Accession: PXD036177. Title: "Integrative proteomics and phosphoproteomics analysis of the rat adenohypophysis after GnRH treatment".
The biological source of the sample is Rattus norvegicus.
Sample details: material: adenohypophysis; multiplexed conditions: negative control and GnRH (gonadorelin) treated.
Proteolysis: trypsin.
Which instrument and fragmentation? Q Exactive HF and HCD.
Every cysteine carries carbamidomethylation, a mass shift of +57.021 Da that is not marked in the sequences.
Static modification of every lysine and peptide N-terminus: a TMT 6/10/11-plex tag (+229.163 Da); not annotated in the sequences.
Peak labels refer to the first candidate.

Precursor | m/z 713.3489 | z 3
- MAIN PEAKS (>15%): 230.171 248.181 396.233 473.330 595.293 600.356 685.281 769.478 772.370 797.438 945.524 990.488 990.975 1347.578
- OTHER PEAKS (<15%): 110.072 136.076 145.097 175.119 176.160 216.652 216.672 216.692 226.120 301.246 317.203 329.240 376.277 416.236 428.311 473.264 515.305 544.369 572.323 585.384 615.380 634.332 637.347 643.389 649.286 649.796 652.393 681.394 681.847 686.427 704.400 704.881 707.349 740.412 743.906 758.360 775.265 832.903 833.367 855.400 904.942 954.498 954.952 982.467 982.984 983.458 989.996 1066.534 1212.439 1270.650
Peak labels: 769.48 y6; 473.33 y2; 230.17 tag ion; 595.29 b3; 772.37 y12^2+; 376.28 y1; 707.35 prec-H2O^3+; 317.20 b1; 544.37 y3; 226.12 int(PGA); 136.08 imm Y; 758.36 b4
ID: SYDYQSVCDPGAAPK + a sodium ion in place of a proton (+21.982 Da) (site open) (strong, 90%)
Protein's organism: Rattus norvegicus; Neutral mass: 2137.025 Da